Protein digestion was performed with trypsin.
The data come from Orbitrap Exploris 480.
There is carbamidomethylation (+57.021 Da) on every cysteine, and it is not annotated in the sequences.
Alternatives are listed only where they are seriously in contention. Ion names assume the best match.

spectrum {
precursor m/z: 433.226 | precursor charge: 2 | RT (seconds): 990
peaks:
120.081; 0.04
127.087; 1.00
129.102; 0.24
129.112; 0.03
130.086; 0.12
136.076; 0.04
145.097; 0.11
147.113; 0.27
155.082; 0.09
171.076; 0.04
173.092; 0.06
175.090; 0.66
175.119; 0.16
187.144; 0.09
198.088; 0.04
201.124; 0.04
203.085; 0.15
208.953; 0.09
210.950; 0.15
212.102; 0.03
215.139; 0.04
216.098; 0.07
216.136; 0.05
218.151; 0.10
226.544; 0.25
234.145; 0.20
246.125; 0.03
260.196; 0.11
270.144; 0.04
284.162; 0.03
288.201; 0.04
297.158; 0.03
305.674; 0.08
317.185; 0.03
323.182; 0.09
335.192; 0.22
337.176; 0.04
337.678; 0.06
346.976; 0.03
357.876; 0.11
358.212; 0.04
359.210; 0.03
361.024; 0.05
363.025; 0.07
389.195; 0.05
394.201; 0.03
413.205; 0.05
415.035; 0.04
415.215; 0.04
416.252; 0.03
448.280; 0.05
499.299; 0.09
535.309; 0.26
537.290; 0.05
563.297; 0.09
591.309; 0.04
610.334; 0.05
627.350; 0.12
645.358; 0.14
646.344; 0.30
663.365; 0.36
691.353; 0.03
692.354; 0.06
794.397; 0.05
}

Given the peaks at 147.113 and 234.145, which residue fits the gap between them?
Between the peaks lies a gap of 87.032, matching serine (S), for which the residue mass is 87.032.

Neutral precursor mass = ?
Neutral mass = 2 × (m/z − 1.00728) = 864.437 Da.

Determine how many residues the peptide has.
8 residues long.

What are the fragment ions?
[(175.090, "a2"), (663.365, "y6"), (646.344, "y6-NH3"), (147.113, "y1"), (535.309, "y5"), (129.102, "y1-H2O"), (335.192, "y3"), (234.145, "y2"), (203.085, "b2"), (645.358, "y6-H2O"), (130.086, "y1-NH3"), (187.144, "internal LT-CO"), (323.182, "y6-H2O^2+"), (216.098, "internal QS"), (389.195, "y7-NH3^2+"), (448.280, "y4"), (216.136, "y2-H2O"), (215.139, "internal LT"), (201.124, "internal SL"), (198.088, "internal QS-H2O"), (317.185, "y3-H2O")]

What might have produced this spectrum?
#1 AMQSLTSK | secure

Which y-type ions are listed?
y1, y2, y3, y4, y5 and y6.

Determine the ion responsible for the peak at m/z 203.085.
Identity of m/z 203.085: b2 - the first 2 residues (AM), charge 1+.

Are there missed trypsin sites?
Count: 0.

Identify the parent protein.
40S ribosomal protein S10 (DAEQUDRAFT_712700, A0A165PAV8, Daedalea quercina), residues 45 to 52 (other genes whose proteins hold it: 1).